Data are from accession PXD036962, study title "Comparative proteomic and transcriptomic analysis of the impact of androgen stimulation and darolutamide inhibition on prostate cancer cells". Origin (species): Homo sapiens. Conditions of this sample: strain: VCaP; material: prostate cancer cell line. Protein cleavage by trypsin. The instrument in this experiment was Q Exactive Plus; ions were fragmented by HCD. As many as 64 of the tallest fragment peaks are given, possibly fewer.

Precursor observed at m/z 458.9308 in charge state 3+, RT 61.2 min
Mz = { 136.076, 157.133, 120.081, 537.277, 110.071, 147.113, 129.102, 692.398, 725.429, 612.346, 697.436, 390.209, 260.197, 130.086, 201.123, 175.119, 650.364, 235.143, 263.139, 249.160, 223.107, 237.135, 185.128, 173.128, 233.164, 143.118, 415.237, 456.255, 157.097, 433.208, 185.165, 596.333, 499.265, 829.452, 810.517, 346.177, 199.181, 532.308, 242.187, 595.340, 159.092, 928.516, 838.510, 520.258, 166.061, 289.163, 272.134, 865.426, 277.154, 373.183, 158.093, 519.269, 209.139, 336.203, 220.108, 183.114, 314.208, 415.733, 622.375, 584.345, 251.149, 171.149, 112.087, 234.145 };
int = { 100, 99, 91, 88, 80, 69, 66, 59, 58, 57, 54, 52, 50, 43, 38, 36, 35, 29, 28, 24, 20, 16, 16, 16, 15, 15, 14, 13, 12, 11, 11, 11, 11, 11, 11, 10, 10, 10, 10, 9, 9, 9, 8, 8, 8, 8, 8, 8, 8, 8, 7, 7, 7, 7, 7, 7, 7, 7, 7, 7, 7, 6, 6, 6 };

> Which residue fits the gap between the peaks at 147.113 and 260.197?
The gap equals 113.084 and corresponds to leucine or isoleucine (L/I), which has a residue mass of 113.084.

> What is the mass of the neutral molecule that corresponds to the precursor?
1373.771 Da, where the mass equals 3 times (m/z − 1.00728).

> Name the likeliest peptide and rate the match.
{"ALYVVHPTSFIK": "almost certain, 98%"}

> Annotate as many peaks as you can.
imm(H)	110.07
imm(F)	120.08
y1-H2O	129.10
y1-NH3	130.09
imm(Y)	136.08
y1	147.11
a2	157.13
b2	185.13
int. VH-CO	209.14
int. YV-CO	235.14
int. VH	237.14
y2-H2O	242.19
int. LY-CO	249.16
y2	260.20
int. YV	263.14
int. LY	277.15
int. VVH	336.20
y7^2	415.24
int. PTSF	433.21
y8-NH3^2	456.26
int. YVVH	499.27
y5	595.34
y6	692.40
y7	829.45
y8	928.52
Probably co-isolated: LRGEVGLLFTNR [z=3] - y1 175.12, y2 289.16, y3 390.21, y4 537.28, b6 612.35, y5 650.36, b7 725.43, b8 838.51